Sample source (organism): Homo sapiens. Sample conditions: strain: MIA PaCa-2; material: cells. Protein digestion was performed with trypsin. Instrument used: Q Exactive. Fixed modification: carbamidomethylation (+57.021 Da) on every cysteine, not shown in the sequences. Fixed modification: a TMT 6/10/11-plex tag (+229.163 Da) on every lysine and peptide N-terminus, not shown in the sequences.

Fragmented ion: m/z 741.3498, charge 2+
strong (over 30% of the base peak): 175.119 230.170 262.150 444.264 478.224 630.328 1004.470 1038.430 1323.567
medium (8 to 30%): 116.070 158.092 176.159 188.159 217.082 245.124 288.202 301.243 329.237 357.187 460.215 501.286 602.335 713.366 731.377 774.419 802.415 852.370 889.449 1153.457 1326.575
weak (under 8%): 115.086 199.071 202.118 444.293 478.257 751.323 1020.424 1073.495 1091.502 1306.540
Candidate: VDGETASDSESR
Reliability: almost certain, 99%
Molecular formula: C55[13C]4H97N16[15N]O27 | Backbone bonds with an ion: 11 of 11 | Protein: Phosphatidate cytidylyltransferase 2 (CDS2, O95674) | Species: Homo sapiens | Precursor neutral mass: 1480.685 Da | Stretches of unproven order: none
Peak identities:
ion	m/z
y1-NH3+	158.092
y1+	175.119
internal-SE-H2O	199.071
internal-SE	217.082
whole tag	230.170
y2-NH3+	245.124
y2+	262.150
a1+	301.243
b1+	329.237
b2+	444.264
y4-H2O+	460.215
y4+	478.224
b3+	501.286
a4+	602.335
b4+	630.328
b5-H2O+	713.366
b5+	731.377
y7+	751.323
a6+	774.419
b6+	802.415
y8+	852.370
b7+	889.449
b8+	1004.470
y10-H2O+	1020.424
y10+	1038.430
b9-H2O+	1073.495
b9+	1091.502
y11+	1153.457